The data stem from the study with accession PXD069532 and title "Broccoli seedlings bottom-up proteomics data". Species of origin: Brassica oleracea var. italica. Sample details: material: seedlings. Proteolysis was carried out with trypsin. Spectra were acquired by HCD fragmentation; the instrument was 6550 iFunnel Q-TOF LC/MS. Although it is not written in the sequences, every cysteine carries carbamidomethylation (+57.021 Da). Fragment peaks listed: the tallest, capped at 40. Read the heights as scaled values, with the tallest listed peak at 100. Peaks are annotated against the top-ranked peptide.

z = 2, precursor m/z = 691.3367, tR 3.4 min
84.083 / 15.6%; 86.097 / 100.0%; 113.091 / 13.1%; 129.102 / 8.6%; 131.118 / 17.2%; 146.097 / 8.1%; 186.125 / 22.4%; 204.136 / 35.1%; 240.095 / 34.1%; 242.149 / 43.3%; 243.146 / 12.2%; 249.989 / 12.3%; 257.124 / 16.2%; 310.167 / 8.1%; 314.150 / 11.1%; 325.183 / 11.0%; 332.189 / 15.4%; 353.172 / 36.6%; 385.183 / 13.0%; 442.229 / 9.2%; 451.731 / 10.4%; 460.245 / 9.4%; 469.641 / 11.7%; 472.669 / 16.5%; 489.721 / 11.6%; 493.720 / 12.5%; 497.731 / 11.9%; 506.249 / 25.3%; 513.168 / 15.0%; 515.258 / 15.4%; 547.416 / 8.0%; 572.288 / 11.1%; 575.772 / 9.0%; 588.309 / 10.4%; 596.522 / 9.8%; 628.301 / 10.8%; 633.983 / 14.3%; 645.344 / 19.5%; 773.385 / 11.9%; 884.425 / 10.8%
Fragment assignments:
- 86.10: L/I immonium
- 242.15: int. QI
- 204.14: y2
- 240.10: b2
- 186.13: y2-18
- 645.34: y6
- 257.12: int. QQ
- 515.26: y9^2
- 332.19: y3
- 385.18: int. QQQ
- 773.39: y7
- 325.18: a3
- 628.30: y6-17
- 884.43: y8-17
- 588.31: y5
- 460.25: y4
- 129.10: y1-18
Match: (pyro)-QQIQQQGQQQGK - confident
Mods: cyclisation to pyroglutamate on the N-terminus
Chemical formula: C56H92N20O21
Calculated mass: 1380.6746 Da
Mass error: -11.4 ppm
Intensity explained: 56%